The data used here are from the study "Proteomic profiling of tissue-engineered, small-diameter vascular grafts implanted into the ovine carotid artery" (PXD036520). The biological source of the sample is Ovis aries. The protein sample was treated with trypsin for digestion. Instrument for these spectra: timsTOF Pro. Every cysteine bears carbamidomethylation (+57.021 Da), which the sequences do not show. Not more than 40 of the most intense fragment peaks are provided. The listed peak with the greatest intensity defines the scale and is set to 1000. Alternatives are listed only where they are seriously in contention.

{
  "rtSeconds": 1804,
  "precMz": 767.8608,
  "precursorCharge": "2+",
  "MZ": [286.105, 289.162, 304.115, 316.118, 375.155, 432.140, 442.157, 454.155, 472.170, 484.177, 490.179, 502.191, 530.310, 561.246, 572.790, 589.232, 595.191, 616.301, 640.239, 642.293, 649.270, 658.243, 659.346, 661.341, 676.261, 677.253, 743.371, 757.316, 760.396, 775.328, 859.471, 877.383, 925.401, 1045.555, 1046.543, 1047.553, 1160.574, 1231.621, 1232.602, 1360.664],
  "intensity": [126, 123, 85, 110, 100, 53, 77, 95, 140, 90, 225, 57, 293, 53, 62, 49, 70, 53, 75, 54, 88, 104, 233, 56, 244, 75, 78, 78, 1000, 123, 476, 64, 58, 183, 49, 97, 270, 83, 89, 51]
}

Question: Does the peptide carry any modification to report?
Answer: No, nothing to report.

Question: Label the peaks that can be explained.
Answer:
- 289.162: y2
- 530.310: y4
- 659.346: y5
- 760.396: y6
- 859.471: y7
- 1045.555: y8
- 1160.574: y9
- 1231.621: y10
- 616.301: y10^2
- 1360.664: y11
- 304.115: b3
- 375.155: b4
- 490.179: b5
- 676.261: b6
- 775.328: b7
- 743.371: y6-NH3
- 286.105: b3-H2O
- 472.170: b5-H2O
- 658.243: b6-H2O
- 757.316: b7-H2O
- 316.118: int. EAD

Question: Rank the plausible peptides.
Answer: SSEADWVTEQLNR, confident

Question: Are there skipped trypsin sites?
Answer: Missed cleavages: none.